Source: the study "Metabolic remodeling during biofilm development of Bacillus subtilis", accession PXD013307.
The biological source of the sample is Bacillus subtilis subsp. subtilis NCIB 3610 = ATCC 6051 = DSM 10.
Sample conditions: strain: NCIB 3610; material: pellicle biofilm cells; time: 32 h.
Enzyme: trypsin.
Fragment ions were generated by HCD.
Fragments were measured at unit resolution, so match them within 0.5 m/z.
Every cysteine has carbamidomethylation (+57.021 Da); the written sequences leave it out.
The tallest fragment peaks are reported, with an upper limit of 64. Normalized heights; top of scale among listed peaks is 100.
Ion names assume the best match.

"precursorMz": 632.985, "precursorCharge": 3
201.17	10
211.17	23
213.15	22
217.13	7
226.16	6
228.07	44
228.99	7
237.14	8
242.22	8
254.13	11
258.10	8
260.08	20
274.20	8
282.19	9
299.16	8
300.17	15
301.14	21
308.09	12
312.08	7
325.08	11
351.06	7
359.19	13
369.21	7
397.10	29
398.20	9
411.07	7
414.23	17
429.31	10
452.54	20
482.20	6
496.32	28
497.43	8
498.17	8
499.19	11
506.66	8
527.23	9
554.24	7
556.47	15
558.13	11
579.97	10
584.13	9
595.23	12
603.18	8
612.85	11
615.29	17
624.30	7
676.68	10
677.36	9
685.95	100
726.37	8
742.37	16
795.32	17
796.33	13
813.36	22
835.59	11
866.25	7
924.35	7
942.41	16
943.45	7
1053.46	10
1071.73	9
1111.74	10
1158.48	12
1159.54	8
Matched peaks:
228.07: b2
260.08: y2
299.16: b3
359.19: y3
397.10: b4-NH3
398.20: b4-NH3 iso1
496.32: y4
497.43: y4 iso1
499.19: a5
527.23: b5
579.97: y10^2+
595.23: y5
624.30: b6
685.95: y12^2+
726.37: y6
742.37: y13^2+
813.36: y7
835.59: y15^2+
924.35: y8-H2O
942.41: y8
943.45: y8 iso1
1053.46: y9-H2O
1158.48: y10
1159.54: y10 iso1
Candidate: LNADLPDSEESMVHVLK
Assignment confidence: 0.99
Explained intensity: 49%; Cleavages seen: 13 of 16; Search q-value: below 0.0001; Organism: Bacillus subtilis; Neutral mass: 1895.933 Da; Residues the ladder does not order: L1-N2, S8-E9, L16-K17